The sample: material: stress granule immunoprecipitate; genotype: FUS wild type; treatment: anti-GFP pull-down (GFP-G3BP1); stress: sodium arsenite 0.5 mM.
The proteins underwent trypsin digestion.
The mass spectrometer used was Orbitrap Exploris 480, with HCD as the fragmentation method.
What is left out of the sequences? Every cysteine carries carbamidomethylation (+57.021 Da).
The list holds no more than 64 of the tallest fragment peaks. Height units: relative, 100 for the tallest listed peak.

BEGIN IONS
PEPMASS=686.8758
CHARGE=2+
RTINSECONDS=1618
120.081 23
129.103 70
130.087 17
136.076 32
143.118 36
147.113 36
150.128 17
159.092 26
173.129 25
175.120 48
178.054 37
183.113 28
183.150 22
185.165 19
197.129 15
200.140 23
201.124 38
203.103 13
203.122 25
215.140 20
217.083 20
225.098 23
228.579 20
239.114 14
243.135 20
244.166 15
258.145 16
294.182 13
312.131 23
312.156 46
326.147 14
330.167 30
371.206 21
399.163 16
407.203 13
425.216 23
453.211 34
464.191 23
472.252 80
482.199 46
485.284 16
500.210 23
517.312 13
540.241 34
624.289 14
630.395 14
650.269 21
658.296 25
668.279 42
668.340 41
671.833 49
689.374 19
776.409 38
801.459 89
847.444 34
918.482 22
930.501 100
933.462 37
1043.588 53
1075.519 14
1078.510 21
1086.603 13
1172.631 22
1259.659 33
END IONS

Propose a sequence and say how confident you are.
ISELEGNLQTLR, 99%

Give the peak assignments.
173.13 a2; 175.12 y1; 183.11 b2-H2O; 201.12 b2; 312.16 b3-H2O; 330.17 b3; 517.31 y4; 630.40 y5; 801.46 y7; 930.50 y8; 1043.59 y9; 1172.63 y10; 1259.66 y11

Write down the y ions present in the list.
y1, y4, y5, y7, y8, y9, y10 and y11.

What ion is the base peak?
That peak, m/z 930.501, is y8: the last 8 residues (EGNLQTLR), charge 1+.

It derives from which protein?
Neurabin-2 (PPP1R9B, Q96SB3), residues 801 to 812.